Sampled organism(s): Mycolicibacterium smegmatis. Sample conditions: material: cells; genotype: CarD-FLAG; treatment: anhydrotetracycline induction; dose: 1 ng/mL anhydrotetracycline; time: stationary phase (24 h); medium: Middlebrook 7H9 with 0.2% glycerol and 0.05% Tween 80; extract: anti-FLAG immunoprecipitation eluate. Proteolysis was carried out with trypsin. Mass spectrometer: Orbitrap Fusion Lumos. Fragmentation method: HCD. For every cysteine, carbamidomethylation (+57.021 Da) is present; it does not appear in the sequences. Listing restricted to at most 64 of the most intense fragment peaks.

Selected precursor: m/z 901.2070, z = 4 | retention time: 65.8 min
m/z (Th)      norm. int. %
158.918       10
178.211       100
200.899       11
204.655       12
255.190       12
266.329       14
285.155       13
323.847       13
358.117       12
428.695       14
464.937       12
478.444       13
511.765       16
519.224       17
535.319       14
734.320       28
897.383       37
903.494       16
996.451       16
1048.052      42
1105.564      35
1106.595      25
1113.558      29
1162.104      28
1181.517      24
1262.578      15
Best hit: HPGGGVDNYVGAGVIDPVAALTWEIPDGPEKAPFR [60%]; else none of these [40%]
Fragment matches:
- VGAG internal, 285.155
- b8, 734.320
- b9, 897.383
- b10, 996.451
- y10, 1113.558
- b14-H2O, 1262.578